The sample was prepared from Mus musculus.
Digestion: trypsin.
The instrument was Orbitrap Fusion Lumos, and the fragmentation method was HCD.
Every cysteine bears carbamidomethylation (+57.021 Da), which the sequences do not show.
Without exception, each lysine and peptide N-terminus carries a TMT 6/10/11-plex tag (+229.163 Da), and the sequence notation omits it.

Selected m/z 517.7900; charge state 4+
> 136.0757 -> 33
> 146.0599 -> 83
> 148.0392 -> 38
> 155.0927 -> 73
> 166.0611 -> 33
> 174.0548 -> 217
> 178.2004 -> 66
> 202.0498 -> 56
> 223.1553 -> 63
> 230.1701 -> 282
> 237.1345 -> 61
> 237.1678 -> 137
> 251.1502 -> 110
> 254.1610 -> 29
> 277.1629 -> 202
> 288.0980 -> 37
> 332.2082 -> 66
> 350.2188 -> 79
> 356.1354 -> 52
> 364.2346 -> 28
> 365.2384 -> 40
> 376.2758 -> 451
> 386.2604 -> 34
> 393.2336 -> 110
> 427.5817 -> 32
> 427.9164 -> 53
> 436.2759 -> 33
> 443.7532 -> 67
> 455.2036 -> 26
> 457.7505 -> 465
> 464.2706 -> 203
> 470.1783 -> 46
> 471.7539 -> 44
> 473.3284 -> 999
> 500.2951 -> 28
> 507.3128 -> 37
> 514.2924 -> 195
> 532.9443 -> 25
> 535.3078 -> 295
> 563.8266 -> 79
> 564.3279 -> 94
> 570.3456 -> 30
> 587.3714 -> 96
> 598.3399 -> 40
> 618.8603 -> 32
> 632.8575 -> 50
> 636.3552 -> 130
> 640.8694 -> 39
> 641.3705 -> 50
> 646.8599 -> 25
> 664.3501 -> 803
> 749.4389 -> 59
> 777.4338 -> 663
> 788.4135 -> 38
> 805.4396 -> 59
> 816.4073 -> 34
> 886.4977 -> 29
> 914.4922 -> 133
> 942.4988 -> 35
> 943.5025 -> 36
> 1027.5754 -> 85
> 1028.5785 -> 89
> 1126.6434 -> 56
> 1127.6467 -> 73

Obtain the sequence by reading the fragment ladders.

Neutral precursor mass: 2067.131 Da, from m/z 517.7900 at charge 4+.

y ladder, read from the C-terminal end, beginning with water plus a proton (19.018):
y1 376.2758: +357.2580 = K(+229.16)
y2 473.3284: +97.0526 = P
y3 587.3714: +114.0430 = N
y 805.4396: +218.0682 = tentatively A + M(+15.99), or M + S, order unknown
y 942.4988: +137.0592 = H
From the final y ion to the full peptide (MH+): 1125.64 = a gap, not read here

With a proton (1.007) as the starting point, the b ladder from the N-terminus reads:
b1 393.2336: +392.2263 = Y with the terminal +229.16
b2 464.2706: +71.0370 = A
b3 535.3078: +71.0372 = A
b4 664.3501: +129.0423 = E
b5 777.4338: +113.0837 = L/I
b6 914.4922: +137.0584 = H
b7 1027.5754: +113.0832 = L/I
b8 1126.6434: +99.0680 = V

These steps get as far as YAAELHLVH{218.0682}NPK, leaving the gaps open. L = Leu or Ile.

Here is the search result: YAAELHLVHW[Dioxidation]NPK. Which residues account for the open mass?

218.0682 Da is W[Dioxidation], whose residues add up to 218.069.
Peptide mass: 2067.131 Da (calculated).

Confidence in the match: 0.90
Matched peaks: 376.2758 = y(1) | 473.3284 = y(2) | 237.1678 = y(2)^2 | 587.3714 = y(3) | 805.4396 = y(4) | 942.4988 = y(5) | 471.7539 = y(5)^2 | 393.2336 = b(1) | 464.2706 = b(2) | 535.3078 = b(3) | 664.3501 = b(4) | 777.4338 = b(5) | 914.4922 = b(6) | 457.7505 = b(6)^2 | 1027.5754 = b(7) | 514.2924 = b(7)^2 | 1126.6434 = b(8) | 563.8266 = b(8)^2 | 570.3456 = y(3)-NH3 | 788.4135 = y(4)-NH3 | 365.2384 = a(1) | 436.2759 = a(2) | 507.3128 = a(3) | 636.3552 = a(4) | 749.4389 = a(5) | 886.4977 = a(6) | 223.1553 = internal LH-CO | 237.1345 = internal VH | 251.1502 = internal LH | 350.2188 = internal HLV | 356.1354 = internal HW[Dioxidation] | 364.2346 = internal LHL | 455.2036 = internal VHW[Dioxidation] | 470.1783 = internal HW[Dioxidation]N | 136.0757 = Imm-Y | 230.1701 = whole tag | 564.3279 = b(8)^2+i | 943.5025 = y(5)+i | 1028.5785 = b(7)+i | 1127.6467 = b(8)+i